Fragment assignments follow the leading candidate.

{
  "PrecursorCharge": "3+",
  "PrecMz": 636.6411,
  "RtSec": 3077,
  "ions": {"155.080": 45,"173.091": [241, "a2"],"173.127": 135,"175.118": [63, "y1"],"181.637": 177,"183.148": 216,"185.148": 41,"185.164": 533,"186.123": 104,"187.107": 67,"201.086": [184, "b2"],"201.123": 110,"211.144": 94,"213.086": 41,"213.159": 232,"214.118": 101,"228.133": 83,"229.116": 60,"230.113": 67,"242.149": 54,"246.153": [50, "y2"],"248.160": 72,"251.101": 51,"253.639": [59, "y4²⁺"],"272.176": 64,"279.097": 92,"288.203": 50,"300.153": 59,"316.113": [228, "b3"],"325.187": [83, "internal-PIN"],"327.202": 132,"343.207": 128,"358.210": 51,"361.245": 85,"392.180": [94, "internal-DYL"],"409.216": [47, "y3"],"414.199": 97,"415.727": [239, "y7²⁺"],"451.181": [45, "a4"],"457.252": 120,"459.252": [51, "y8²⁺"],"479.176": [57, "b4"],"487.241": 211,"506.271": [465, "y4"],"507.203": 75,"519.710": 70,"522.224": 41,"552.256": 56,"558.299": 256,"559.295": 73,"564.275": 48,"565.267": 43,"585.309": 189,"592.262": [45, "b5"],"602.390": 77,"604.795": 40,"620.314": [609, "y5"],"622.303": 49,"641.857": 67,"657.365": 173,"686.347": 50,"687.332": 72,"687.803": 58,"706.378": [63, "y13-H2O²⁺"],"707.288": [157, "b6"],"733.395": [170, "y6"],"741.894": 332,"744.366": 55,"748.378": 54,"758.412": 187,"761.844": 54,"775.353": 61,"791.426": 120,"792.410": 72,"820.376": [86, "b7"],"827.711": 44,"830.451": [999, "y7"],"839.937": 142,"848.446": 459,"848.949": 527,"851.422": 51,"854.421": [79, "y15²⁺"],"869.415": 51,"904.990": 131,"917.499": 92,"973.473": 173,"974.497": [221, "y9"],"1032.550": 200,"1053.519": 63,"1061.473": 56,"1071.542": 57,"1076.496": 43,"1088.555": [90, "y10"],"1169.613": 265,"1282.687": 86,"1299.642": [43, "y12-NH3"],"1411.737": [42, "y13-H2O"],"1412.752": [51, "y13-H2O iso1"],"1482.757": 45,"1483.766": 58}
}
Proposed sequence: AEDYLDINGSPINPYAR
Confidence: very high, 99%
Alternative assignments: none in contention
Precursor mass error: -2.4 ppm
Backbone bonds with an ion: 15 of 16
Protein: V-type proton ATPase subunit B (VMA2, P16140)
Location: 128-144
Termini: one end was not made by the enzyme
Order not shown by the fragments: A1-E2

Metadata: This one is from Saccharomyces cerevisiae. The proteins had been digested by trypsin. Instrument: Orbitrap Eclipse; fragmentation: HCD.